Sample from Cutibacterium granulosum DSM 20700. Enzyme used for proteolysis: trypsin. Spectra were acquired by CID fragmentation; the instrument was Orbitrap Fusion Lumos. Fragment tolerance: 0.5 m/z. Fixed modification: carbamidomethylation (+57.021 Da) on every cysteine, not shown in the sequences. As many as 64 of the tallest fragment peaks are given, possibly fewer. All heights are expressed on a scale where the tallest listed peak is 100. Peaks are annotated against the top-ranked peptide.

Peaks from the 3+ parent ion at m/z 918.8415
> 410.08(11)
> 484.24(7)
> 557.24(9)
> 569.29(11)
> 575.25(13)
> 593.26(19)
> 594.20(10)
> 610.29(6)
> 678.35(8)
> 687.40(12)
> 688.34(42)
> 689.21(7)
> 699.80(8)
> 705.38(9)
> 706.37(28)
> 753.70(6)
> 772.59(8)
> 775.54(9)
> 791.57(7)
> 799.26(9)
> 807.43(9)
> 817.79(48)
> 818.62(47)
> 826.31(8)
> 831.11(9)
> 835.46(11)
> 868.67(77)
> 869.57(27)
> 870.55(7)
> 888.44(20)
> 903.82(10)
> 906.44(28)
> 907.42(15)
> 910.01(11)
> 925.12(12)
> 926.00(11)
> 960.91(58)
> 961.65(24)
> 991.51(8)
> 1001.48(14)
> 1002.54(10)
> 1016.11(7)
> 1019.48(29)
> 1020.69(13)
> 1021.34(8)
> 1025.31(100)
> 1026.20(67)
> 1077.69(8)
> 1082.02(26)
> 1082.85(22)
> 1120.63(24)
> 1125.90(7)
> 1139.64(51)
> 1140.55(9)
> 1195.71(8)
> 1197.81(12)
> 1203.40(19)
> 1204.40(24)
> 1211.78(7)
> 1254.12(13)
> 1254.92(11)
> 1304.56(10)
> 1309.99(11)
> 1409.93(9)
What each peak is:
| m/z | ion |
|---|---|
| 1195.71 | y11 |
| 1409.93 | y13 |
| 705.38 | y13++ |
| 817.79 | y15++ |
| 868.67 | y16++ |
| 925.12 | y17++ |
| 960.91 | y18++ |
| 1025.31 | y19++ |
| 1082.02 | y20++ |
| 1139.64 | y21++ |
| 1203.40 | y22++ |
| 1254.12 | y23++ |
| 593.26 | b5 |
| 706.37 | b6 |
| 835.46 | b7 |
| 906.44 | b8 |
| 1019.48 | b9 |
| 1120.63 | b10 |
| 1016.11 | y19-H2O++ |
| 575.25 | b5-H2O |
| 688.34 | b6-H2O |
| 888.44 | b8-H2O |
| 1001.48 | b9-H2O |
| 678.35 | a6 |
| 807.43 | a7 |
| 991.51 | a9 |
| 1304.56 | y24++ or b24++ |
| 594.20 | b5 iso1 |
| 689.21 | b6-H2O iso1 |
| 907.42 | b8 iso1 |
| 1002.54 | b9-H2O iso1 |
Matches: {"M[+15.9949]TTQDIEAITPQTLINIRPVTAAIK": "near certain"}
Calculated monoisotopic mass: 2753.4997 Da; Share of listed intensity explained: 62%; Protein match: DNA-directed RNA polymerase subunit beta (rpoB, U1GE03); Location: 390-414; Measured neutral mass: 2753.503 Da; Order not fixed by the main ion series: M1-T2, P11-Q12, T13-L14, I15-K25